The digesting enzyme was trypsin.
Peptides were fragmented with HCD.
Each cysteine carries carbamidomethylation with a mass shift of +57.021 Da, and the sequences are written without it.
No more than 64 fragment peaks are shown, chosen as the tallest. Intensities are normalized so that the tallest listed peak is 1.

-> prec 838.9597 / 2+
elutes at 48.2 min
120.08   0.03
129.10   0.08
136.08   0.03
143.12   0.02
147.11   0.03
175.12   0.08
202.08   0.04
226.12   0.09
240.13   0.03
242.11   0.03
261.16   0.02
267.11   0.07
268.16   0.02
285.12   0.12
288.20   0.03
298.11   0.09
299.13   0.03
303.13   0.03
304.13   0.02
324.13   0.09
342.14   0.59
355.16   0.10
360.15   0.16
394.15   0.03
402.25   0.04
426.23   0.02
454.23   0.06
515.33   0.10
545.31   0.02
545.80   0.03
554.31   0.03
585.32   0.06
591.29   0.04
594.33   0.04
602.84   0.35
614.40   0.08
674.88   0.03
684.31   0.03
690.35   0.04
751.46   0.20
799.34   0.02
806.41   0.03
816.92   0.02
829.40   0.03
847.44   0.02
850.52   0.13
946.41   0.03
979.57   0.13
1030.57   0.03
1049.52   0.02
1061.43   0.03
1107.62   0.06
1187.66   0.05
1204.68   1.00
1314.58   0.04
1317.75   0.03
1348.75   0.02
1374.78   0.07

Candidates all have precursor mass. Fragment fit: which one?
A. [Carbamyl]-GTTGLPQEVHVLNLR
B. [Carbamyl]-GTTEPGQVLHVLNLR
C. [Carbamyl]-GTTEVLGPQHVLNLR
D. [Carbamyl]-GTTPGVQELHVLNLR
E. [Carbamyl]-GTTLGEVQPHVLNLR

Candidate A.

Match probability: 99%
Fragment matches: 175.12 -> y1 | 202.08 -> b2 | 226.12 -> int(PQ) | 268.16 -> int(GLP) | 285.12 -> b3-18 | 288.20 -> y2 | 303.13 -> b3 | 342.14 -> b4-18 | 355.16 -> int(PQE) | 360.15 -> b4 | 402.25 -> y3 | 454.23 -> int(PQEV) | 515.33 -> y4 | 545.31 -> y9-18^2 | 545.80 -> y9-17^2 | 554.31 -> y9^2 | 591.29 -> int(PQEVH) | 594.33 -> y10-17^2 | 602.84 -> y10^2 | 614.40 -> y5 | 690.35 -> int(PQEVHV) | 751.46 -> y6 | 850.52 -> y7 | 979.57 -> y8 | 1107.62 -> y9 | 1187.66 -> y10-17 | 1204.68 -> y10 | 1317.75 -> y11 | 1374.78 -> y12